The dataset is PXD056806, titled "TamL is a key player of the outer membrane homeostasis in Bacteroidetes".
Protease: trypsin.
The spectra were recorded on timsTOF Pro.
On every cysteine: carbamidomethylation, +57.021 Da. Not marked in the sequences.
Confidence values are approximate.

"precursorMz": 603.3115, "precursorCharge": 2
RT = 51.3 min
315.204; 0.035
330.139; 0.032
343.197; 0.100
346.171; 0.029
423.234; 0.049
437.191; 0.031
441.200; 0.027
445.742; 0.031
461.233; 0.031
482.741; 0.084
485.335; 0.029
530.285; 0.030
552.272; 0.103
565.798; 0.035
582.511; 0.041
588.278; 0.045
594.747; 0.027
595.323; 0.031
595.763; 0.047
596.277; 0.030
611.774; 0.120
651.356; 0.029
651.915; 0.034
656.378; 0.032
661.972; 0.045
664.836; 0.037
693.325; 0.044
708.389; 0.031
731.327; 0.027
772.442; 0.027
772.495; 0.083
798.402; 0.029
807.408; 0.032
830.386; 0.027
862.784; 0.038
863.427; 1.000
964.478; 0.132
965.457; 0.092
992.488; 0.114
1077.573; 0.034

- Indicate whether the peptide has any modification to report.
  Nope.

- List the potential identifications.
  GAITPDVETFR
How sure: 0.99
Not ruled out: none

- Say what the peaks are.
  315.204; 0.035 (a4)
330.139; 0.032 (?)
343.197; 0.100 (b4)
346.171; 0.029 (?)
423.234; 0.049 (y3)
437.191; 0.031 (?)
441.200; 0.027 (internal PDVE)
445.742; 0.031 (?)
461.233; 0.031 (?)
482.741; 0.084 (y8^2)
485.335; 0.029 (?)
530.285; 0.030 (y9-H2O^2)
552.272; 0.103 (y4)
565.798; 0.035 (y10-H2O^2)
582.511; 0.041 (?)
588.278; 0.045 (?)
594.747; 0.027 (?)
595.323; 0.031 (?)
595.763; 0.047 (?)
596.277; 0.030 (?)
611.774; 0.120 (?)
651.356; 0.029 (y5)
651.915; 0.034 (?)
656.378; 0.032 (?)
661.972; 0.045 (?)
664.836; 0.037 (?)
693.325; 0.044 (?)
708.389; 0.031 (?)
731.327; 0.027 (?)
772.442; 0.027 (?)
772.495; 0.083 (?)
798.402; 0.029 (?)
807.408; 0.032 (?)
830.386; 0.027 (?)
862.784; 0.038 (?)
863.427; 1.000 (y7)
964.478; 0.132 (y8)
965.457; 0.092 (?)
992.488; 0.114 (?)
1077.573; 0.034 (y9)

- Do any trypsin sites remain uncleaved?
  There are none.

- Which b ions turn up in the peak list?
  b4.